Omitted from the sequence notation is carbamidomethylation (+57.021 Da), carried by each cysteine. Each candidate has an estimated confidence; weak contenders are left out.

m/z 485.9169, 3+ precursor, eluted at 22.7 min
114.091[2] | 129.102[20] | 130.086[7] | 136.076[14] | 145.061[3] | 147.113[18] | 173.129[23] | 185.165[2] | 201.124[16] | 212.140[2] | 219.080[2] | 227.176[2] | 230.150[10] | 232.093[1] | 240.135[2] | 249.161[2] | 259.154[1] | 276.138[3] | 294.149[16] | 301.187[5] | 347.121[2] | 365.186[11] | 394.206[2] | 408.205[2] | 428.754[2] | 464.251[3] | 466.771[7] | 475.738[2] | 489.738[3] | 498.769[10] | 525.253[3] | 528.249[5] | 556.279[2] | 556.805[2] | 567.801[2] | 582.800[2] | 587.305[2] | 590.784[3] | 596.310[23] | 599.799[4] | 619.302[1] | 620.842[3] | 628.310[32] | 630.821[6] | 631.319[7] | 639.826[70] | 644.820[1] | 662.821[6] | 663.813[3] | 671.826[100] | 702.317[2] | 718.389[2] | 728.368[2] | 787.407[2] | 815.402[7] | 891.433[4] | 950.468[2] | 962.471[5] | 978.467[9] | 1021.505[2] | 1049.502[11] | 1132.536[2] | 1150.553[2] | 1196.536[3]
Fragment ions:
147.11	y(1) +K
294.15	y(2) +M(ox)
365.19	y(3) +A
528.25	y(4) +Y
498.77	y(8)^2
556.28	y(9)^2 +D
599.80	y(10)^2 +S
628.31	y(11)^2 +G
671.83	y(12)^2 +S
201.12	b(2) +IS
815.40	b(8)
408.21	b(8)^2
129.10	y(1)-H2O
130.09	y(1)-NH3
276.14	y(2)-H2O
301.19	y(3)-CH4SO
464.25	y(4)-CH4SO
466.77	y(8)-CH4SO^2
567.80	y(10)-CH4SO^2
596.31	y(11)-CH4SO^2
619.30	y(11)-H2O^2
639.83	y(12)-CH4SO^2
662.82	y(12)-H2O^2
240.14	b(3)-H2O
173.13	a(2)
230.15	a(3)
787.41	a(8)
728.37	precursor^2
145.06	int. SG
219.08	int. AM(ox)
232.09	int. SGS
347.12	int. SGSD
136.08	immonium Y
Best match: ISGSDARQLYAM(ox)K [probable]
Calculated mass: 1454.7188 Da
Precursor mass error: +6.9 ppm
Backbone bonds with an ion: 10 of 12
Protein: Ribosomal protein S6 kinase alpha-3 (RPS6KA3, P51812)
Location: 88-100
Order taken from the database: A6-Q8

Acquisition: Taxonomy: Homo sapiens. Protease: trypsin. These are HCD spectra.